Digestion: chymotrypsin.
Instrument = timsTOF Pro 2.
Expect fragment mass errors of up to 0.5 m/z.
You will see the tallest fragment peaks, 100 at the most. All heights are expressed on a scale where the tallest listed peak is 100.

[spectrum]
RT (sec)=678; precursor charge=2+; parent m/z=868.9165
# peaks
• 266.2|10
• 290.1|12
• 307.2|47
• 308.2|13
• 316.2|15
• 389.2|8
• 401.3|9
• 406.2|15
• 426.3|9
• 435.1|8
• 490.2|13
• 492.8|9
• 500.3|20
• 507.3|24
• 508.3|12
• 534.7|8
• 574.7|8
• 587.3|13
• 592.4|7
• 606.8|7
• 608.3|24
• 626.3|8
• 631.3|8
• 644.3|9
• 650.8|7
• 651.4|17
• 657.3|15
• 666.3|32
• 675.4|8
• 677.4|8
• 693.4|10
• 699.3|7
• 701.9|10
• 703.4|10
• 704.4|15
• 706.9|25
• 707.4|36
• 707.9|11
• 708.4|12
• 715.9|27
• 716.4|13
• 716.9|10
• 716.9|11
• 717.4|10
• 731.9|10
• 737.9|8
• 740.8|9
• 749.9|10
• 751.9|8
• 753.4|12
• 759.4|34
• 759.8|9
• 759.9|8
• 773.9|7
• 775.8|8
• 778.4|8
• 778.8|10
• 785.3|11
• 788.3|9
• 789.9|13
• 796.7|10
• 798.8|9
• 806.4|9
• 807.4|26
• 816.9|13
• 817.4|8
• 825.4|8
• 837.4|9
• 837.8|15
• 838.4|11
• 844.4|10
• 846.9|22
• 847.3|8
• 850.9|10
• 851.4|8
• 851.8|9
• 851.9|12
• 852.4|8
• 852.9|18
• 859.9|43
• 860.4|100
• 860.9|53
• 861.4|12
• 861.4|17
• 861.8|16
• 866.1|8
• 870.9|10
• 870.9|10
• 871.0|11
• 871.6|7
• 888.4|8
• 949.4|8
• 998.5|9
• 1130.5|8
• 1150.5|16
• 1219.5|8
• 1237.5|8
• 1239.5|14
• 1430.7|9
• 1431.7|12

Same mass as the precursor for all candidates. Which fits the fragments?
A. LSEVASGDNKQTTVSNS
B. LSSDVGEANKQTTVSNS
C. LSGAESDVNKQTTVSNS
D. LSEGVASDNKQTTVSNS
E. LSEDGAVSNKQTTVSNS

A
Ion types: b and y; matched: 15 for A, 9 for B, 10 for C, 13 for D and 10 for E.

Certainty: 0.99
Fragment matches: 290.1 y3-17; 307.2 y3; 389.2 y4-17; 401.3 a4; 406.2 y4; 490.2 y5-17 or y9(2+); 500.3 b5; 507.3 y5; 587.3 b6; 606.8 b12-18(2+); 608.3 y6; 626.3 b7-18; 644.3 b7; 666.3 b13(2+); 704.4 y14(2+); 759.4 b8; 860.4 precursor-18(2+); 1150.5 y11; 1219.5 y12-18; 1237.5 y12; 1430.7 b14